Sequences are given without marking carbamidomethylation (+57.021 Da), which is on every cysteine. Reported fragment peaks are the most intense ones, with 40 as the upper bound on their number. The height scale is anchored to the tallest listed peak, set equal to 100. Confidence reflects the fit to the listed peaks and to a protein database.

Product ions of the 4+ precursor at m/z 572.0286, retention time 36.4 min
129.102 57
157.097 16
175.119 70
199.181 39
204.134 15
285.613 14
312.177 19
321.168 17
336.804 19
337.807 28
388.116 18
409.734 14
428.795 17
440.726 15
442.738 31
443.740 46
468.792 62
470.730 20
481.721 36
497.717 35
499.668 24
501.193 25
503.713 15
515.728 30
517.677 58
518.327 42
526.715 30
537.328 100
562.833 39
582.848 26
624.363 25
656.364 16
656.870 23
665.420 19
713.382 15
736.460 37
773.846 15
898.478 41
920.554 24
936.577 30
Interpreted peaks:
| m/z | ion |
|---|---|
| 157.10 | a2 |
| 175.12 | y1 |
| 312.18 | y2 |
| 468.79 | y8++ |
| 501.19 | b5 |
| 518.33 | y9++ |
| 537.33 | y4 |
| 582.85 | y10++ |
| 624.36 | y11-CH4SO++ |
| 656.36 | y11++ |
| 656.87 | y11++ M+1 |
| 665.42 | y5 |
| 736.46 | y6 |
| 936.58 | y8 |
Leading candidate: SPSDNSGAEEM[Oxidation]EVSLAKPKHR
Conf.: near certain, 99%
Elemental formula: C93H153N29O36S | Precursor mass error: +4.3 ppm | Explained intensity: 42% | Bonds covered: 10 of 20 | From protein: RAC-alpha serine/threonine-protein kinase (AKT1, P31749) | Protein positions: 124-144 | Protein's organism: Homo sapiens

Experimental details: The specimen is from Homo sapiens. Conditions of this sample: strain: HEK293T; material: cells; genotype: HA-AKT1 overexpression; time: 48 h post transfection; extract: HA immunoprecipitation, AKT1 gel band. For digestion, trypsin was used. MS/MS on Orbitrap Fusion Lumos, fragmentation by HCD.